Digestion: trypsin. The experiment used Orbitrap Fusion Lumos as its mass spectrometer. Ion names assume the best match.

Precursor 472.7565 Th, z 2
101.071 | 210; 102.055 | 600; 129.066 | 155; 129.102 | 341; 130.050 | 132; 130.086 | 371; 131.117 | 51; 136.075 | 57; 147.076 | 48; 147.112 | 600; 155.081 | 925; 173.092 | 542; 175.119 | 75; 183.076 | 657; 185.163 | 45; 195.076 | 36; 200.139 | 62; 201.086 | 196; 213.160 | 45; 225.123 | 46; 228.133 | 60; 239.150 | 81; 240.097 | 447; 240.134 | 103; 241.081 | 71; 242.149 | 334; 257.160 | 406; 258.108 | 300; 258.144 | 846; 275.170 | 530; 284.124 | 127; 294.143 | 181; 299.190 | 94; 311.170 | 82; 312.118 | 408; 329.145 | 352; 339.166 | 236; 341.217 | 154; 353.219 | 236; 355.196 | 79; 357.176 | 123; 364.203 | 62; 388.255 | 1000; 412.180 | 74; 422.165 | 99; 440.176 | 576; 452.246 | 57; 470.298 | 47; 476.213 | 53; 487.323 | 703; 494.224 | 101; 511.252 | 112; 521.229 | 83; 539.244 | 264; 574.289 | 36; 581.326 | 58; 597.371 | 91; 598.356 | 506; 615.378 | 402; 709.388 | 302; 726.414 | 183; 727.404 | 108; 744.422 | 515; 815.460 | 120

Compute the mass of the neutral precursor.
Mass (neutral) 943.498 Da, computed as (m/z − 1.00728) × 2.

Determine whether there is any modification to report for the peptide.
No, nothing to report.

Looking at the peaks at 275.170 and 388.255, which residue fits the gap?
Spacing 113.085 -> leucine or isoleucine (L/I), residue mass 113.084.

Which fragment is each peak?
- 101.071: Q immonium
- 102.055: a1
- 129.102: y1-H2O
- 130.086: y1-NH3
- 147.112: y1
- 173.092: a2
- 183.076: b2-H2O
- 185.163: VL-CO internal
- 200.139: QV-CO internal
- 201.086: b2
- 213.160: VL internal
- 228.133: QV internal
- 240.097: EQ-H2O internal
- 242.149: LQ internal
- 257.160: y2-H2O
- 258.108: EQ internal
- 258.144: y2-NH3
- 275.170: y2
- 312.118: b3-H2O
- 329.145: AEQ internal
- 339.166: EQV-H2O internal
- 341.217: QVL internal
- 357.176: EQV internal
- 364.203: y6-NH3(2+)
- 388.255: y3
- 440.176: b4-H2O
- 470.298: y4-NH3
- 487.323: y4
- 539.244: b5-H2O
- 598.356: y5-NH3
- 615.378: y5
- 726.414: y6-H2O
- 744.422: y6
- 815.460: y7

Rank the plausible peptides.
EAEQVLQK (confidence 99%)

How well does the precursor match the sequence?
The theoretical m/z is 472.7560, which gives an error of +1.0 ppm.

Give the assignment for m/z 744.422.
Ion: y6. m/z: 744.422. Corresponds to the last 6 residues (EQVLQK), charge 1+.